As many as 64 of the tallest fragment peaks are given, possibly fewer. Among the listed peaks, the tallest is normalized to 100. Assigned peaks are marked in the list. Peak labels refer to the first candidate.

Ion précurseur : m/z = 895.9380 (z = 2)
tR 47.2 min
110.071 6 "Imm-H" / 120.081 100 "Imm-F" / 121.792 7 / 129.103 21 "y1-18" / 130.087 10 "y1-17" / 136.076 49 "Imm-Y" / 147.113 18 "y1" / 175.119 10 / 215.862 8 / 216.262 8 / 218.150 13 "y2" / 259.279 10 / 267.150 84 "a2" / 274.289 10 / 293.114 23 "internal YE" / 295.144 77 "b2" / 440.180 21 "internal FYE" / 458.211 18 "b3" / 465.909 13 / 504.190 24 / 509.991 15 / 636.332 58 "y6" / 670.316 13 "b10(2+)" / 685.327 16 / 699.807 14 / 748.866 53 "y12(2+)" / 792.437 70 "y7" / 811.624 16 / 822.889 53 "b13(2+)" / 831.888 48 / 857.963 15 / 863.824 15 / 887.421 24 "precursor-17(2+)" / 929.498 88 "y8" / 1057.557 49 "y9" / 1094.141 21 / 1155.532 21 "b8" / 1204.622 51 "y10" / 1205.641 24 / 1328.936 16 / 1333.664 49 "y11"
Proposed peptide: FFYEFQHRPSSFAK
Estimated probability: 99%
Theoretical neutral mass: 1789.8576 Da; Mass error: +2.1 ppm; Matched intensity: 77%; Backbone bonds with an ion: 10 of 13; Taxon: Homo sapiens; Residues the ladder does not order: P9-S10, S11-F12

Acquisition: Organism of origin: Homo sapiens. Fragmentation type: HCD.